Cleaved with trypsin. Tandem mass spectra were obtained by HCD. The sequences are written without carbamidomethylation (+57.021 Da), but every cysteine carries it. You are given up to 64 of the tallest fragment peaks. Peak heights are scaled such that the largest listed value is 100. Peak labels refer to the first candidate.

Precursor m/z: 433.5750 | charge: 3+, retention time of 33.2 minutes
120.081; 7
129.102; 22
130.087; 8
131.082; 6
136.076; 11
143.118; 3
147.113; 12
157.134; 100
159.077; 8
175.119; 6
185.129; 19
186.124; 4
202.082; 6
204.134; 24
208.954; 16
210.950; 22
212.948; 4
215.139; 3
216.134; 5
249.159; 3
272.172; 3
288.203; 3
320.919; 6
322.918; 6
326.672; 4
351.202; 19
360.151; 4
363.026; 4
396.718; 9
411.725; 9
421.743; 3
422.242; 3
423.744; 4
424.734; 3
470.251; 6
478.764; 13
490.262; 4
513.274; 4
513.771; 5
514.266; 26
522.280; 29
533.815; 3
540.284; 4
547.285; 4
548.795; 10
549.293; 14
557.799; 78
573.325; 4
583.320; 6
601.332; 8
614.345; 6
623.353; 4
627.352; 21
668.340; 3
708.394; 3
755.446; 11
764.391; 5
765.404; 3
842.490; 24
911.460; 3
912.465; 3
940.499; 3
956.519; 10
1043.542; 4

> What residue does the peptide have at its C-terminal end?
Residue: lysine (K).

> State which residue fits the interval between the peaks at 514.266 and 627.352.
The residue matching the gap of 113.086 is leucine or isoleucine (L/I), residue mass 113.084.

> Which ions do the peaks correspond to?
y1+ at 147.113, y2+ at 204.134, y3+ at 351.202, y4+ at 514.266, y5+ at 627.352, y6+ at 755.446, y7++ at 421.743, y8+ at 956.519, y8++ at 478.764, y9++ at 522.280, y10++ at 557.799, y11++ at 614.345, b2+ at 185.129, y1-H2O+ at 129.102, y1-NH3+ at 130.087, y2-H2O+ at 186.124, y8-NH3++ at 470.251, y9-H2O++ at 513.274, y9-NH3++ at 513.771, y10-H2O++ at 548.795, a2+ at 157.134, AS-CO internal at 131.082, AS internal at 159.077, SN internal at 202.082, SK internal at 216.134, ASNS internal at 360.151, imm. F at 120.081, imm. Y at 136.076, y7++ iso1 at 422.242

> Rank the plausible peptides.
AIASNSKIYFGK
ID confidence: very high

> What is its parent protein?
Erlin-2 (ERLIN2, O94905), residues 288 to 299.

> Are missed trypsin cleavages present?
Uncut after K7; total 1.